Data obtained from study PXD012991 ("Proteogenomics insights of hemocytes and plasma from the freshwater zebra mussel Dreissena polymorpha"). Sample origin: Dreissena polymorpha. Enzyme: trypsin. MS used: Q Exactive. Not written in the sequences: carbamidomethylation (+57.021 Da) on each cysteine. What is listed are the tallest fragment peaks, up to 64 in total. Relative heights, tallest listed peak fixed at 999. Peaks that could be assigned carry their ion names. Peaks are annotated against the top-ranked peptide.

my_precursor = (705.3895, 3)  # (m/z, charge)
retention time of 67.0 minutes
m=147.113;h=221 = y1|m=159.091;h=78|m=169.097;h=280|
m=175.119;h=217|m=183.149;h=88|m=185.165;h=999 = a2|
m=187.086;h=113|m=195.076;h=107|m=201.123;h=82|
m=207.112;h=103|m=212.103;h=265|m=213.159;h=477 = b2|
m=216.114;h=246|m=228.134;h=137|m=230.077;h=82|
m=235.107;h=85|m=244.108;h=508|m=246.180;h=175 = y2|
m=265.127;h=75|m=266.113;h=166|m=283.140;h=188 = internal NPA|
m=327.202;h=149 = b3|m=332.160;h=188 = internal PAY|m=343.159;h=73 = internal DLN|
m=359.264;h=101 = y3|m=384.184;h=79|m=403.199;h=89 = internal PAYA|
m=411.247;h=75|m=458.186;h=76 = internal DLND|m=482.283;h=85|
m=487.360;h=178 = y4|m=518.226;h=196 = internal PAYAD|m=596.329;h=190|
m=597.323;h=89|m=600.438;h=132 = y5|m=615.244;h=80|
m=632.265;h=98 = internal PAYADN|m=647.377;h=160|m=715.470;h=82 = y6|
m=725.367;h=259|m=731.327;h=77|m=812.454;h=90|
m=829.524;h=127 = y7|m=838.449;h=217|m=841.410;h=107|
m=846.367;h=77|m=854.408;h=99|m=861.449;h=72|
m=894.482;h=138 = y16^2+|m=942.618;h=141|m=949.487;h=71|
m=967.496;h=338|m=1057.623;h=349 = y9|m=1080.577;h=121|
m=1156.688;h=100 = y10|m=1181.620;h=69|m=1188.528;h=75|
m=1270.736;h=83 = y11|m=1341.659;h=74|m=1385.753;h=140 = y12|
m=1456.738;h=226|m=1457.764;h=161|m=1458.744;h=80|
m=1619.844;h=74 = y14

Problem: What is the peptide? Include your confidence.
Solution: VINPAYADNVDLNDIKIVK (confident, 99%)

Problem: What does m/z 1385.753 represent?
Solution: m/z: 1385.753 | Ion: y12 | Description: the last 12 residues (DNVDLNDIKIVK), charge 1+

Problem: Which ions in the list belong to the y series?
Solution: y1, y2, y3, y4, y5, y6, y7, y9, y10, y11, y12, y14 and y16.

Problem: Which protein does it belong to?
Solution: T-complex protein 1 subunit delta (DPMN_101754, A0A9D4LKH8), residues 290 to 308.